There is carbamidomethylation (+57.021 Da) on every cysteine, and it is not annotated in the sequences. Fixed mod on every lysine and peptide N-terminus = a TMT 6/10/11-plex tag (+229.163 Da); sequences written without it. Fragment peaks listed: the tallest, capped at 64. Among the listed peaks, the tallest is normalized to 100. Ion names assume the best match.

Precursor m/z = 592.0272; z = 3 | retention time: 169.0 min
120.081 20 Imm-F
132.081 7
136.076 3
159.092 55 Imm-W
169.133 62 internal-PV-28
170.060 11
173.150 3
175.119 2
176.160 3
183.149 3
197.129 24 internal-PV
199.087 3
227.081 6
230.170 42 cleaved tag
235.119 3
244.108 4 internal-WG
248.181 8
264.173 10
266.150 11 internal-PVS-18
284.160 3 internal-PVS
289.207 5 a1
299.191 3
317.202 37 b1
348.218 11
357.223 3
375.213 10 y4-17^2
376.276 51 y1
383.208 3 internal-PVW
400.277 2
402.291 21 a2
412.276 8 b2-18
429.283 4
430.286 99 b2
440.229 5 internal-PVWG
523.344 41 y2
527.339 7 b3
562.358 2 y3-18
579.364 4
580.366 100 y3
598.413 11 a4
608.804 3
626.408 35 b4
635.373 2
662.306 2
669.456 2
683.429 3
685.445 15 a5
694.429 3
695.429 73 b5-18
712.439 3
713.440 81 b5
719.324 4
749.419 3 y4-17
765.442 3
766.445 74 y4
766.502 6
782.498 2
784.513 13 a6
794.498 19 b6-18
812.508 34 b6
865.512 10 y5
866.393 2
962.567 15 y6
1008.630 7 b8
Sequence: SLPVSVPVWGFK
Est. probability: 99%
Calculated mass: 1773.0595 Da
Precursor mass error: +0.2 ppm
Explained intensity: 89%
Bond coverage: 11 of 11
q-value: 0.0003
Protein: Proline-rich AKT1 substrate 1 (AKT1S1, Q96B36)
Precursor neutral mass: 1773.060 Da
Stretches of unproven order: none

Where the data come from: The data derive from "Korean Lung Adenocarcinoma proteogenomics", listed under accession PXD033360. The sample comes from Homo sapiens. Conditions of this sample: material: lung tissue; clinical group: never-smoker lung adenocarcinoma without EGFR or ALK alteration; extract: tryptic peptides, high-pH reversed-phase fraction, global proteome; fraction: 6. Enzymatic digestion was performed using trypsin. Recorded with HCD fragmentation (instrument: Q Exactive).